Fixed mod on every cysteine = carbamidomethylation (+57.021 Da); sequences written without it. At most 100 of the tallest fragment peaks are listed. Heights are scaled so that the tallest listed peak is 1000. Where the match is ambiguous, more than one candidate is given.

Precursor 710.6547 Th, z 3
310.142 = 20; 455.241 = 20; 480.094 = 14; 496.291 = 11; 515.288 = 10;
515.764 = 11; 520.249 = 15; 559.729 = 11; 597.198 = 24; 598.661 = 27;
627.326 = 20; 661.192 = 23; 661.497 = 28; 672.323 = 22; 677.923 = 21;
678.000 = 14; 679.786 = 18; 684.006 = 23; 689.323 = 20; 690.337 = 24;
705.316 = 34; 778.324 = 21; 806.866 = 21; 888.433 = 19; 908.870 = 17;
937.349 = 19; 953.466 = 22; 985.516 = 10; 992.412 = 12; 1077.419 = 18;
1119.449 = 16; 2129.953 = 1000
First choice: RPLEMEQQQAY(+79.97)RPEM(+15.99)K
Chance of being right: 0.90
Molecular formula: C86H141N26O31PS2; Share of listed intensity explained: 70%
Labelled peaks: 496.29 is b4, 520.25 is y4, 559.73 is y8²⁺, 627.33 is b5, 678.00 is p-H3PO4³⁺, 689.32 is p-CH4SO³⁺, 992.41 is b15²⁺, 2129.95 is p

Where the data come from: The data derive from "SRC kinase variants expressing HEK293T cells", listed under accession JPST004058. Sampled organism(s): Homo sapiens. Lysate digested with EasyPep Mini kit; phosphopeptides enriched with High-Select TiO2 kit; LC-MS/MS. Proteolytic enzyme: trypsin.